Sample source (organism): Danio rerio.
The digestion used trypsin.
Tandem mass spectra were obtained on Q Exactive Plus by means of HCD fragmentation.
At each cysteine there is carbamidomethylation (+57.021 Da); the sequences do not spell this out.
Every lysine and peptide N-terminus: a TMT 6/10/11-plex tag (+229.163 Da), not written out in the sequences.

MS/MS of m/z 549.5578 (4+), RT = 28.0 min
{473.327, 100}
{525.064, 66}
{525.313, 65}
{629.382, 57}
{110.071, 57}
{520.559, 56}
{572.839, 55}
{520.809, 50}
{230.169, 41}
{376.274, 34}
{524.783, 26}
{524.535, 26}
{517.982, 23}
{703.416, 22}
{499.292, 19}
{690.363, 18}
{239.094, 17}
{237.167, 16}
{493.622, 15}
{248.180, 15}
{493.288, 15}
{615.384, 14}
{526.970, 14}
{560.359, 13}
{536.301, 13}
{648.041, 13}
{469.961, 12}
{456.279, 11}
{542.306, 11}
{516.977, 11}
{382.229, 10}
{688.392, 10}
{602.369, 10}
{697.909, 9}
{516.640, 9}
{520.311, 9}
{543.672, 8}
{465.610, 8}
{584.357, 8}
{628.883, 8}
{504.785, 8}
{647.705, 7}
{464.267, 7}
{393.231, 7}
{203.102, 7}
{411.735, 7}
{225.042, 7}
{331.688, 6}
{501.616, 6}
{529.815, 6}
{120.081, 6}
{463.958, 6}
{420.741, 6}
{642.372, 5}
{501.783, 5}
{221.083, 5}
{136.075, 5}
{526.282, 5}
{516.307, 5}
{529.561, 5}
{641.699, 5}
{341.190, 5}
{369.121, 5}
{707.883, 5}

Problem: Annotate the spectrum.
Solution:
- y1, 376.274
- y2, 473.327
- y2++, 237.167
- y3, 602.369
- y4, 703.416
- y5++, 420.741
- y8+++, 469.961
- b1, 393.231
- y3-H2O, 584.357
- y5-H2O++, 411.735
- b4-H3PO4, 690.363
- b6-H3PO4++, 572.839
- b7-H3PO4++, 629.382
- b8-H3PO4++, 697.909
- precursor-H3PO4++++, 525.064
- Imm-H, 110.071
- Imm-Y, 136.075
- whole tag, 230.169
- precursor-H3PO4++++ iso1, 525.313

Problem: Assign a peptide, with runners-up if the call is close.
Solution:
* YVS[Phospho]EPKIHTEPK, probability 99%

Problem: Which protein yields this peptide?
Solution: Intermembrane lipid transfer protein VPS13C isoform X1 (vps13c, A0A8M9P9K9), residues 2080 to 2091.

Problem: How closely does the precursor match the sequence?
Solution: Compared with the calculated m/z (549.5575), the error amounts to +0.6 ppm.

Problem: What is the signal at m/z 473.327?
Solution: You are looking at y2 at m/z 473.327, which corresponds to the last 2 residues (PK), charge 1+.

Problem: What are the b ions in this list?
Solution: b1.